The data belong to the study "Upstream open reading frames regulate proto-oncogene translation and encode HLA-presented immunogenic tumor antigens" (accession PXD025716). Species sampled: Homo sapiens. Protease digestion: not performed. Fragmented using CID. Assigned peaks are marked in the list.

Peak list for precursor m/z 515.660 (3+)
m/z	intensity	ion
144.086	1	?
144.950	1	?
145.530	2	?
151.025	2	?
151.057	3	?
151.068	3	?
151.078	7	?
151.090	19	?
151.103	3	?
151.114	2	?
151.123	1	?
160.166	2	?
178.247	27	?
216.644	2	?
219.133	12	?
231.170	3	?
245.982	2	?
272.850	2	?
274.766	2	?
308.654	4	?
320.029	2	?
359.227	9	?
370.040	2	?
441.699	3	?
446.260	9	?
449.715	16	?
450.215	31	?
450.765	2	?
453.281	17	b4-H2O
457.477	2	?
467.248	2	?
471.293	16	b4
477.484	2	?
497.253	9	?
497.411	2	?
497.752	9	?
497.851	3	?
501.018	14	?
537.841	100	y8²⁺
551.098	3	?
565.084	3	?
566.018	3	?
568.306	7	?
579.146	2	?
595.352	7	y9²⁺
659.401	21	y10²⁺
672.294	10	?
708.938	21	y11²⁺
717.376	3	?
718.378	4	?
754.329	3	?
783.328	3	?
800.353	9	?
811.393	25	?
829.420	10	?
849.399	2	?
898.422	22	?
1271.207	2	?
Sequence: KVKDLRQYLILR, probable, 90%
PTMs: none
Chemical formula: C71H125N21O17
Monoisotopic mass: 1543.9562 Da
Cleavages seen: 4 of 11
Protein match: E3 ubiquitin-protein ligase RNF34 (RNF34, Q969K3)
Protein positions: 119-130
Species: Homo sapiens
Precursor neutral mass: 1543.958 Da
Stretches of unproven order: L5-R12